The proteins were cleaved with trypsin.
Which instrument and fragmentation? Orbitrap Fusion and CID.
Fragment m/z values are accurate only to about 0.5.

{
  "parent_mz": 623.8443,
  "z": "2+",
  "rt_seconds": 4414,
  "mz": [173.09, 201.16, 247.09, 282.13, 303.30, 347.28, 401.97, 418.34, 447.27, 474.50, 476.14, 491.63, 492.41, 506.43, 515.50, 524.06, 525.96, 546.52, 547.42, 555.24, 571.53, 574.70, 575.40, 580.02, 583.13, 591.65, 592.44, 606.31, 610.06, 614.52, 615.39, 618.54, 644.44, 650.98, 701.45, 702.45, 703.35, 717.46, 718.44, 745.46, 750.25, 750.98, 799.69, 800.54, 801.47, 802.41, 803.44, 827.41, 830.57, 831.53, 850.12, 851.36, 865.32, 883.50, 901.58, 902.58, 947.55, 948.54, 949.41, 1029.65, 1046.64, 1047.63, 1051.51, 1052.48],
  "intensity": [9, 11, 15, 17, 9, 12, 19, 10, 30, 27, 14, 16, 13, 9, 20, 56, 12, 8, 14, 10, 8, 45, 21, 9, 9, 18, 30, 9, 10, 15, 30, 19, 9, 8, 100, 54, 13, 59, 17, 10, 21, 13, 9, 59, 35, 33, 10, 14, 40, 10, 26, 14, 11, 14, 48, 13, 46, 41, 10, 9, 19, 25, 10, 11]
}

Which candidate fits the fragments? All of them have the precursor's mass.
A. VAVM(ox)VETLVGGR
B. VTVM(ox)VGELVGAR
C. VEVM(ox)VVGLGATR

Option B: VTVM(ox)VGELVGAR. Looking at matched b and y ions, we get 2 for A, 14 for B and 2 for C.

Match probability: 99%
Peak annotations: 173.09 -> a2, 201.16 -> b2, 303.30 -> y3, 447.27 -> b4, 474.50 -> y9++, 515.50 -> y5, 524.06 -> y10++, 574.70 -> y11++, 575.40 -> a6, 644.44 -> y6, 701.45 -> y7, 702.45 -> y7 iso1, 800.54 -> y8, 801.47 -> y8 iso1, 827.41 -> b8-H2O, 947.55 -> y9, 1046.64 -> y10